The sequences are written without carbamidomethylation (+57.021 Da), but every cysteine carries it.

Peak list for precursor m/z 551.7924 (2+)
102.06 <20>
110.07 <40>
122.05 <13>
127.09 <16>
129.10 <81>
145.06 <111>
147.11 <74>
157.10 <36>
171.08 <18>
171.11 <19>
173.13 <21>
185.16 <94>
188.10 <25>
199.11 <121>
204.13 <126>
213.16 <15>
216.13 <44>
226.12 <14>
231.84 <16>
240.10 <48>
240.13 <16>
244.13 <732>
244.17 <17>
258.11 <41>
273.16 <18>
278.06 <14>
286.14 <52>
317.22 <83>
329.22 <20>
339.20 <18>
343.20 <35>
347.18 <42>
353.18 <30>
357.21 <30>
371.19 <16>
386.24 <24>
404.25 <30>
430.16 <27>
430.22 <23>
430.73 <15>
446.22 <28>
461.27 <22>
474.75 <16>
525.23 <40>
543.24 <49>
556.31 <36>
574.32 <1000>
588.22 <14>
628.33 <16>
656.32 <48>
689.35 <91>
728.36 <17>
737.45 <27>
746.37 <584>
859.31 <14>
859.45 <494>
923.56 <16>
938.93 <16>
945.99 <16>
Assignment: SGVLGDP[Oxidation]GSIGK (very likely, 90%)
Mods: oxidation on P7
Calculated monoisotopic mass: 1101.5666 Da
Share of listed intensity explained: 83%
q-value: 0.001
From protein: Collagen alpha-2(IX) chain precursor (col9a2, Q1LXU2)
Protein's organism: Danio rerio
Observed mass: 1101.570 Da
Stretches of unproven order: S1-G2
Annotated peaks:
y(1)-18: 129.10
b(2): 145.06
y(1): 147.11
internal GV: 157.10
internal P[Oxidation]G: 171.08
internal LG: 171.11
internal VL-28: 185.16
y(2): 204.13
internal VL: 213.16
a(3): 216.13
b(3)-18: 226.12
internal P[Oxidation]GS-18: 240.10
b(3): 244.13
internal P[Oxidation]GS: 258.11
internal LGD: 286.14
y(3): 317.22
a(4): 329.22
b(4)-18: 339.20
b(4): 357.21
internal P[Oxidation]GSI: 371.19
y(4)-18: 386.24
y(4): 404.25
y(5): 461.27
y(6)-18: 556.31
y(6): 574.32
y(7): 689.35
y(8)-18: 728.36
y(8): 746.37
y(9): 859.45

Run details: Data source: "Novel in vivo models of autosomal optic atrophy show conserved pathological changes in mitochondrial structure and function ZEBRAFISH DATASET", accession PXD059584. Sample from Danio rerio. The proteins had been digested by trypsin. The mass spectrometer used for acquisition was Q Exactive. Multiply charged fragments may be listed at their singly charged m/z, since the data were charge-deconvoluted.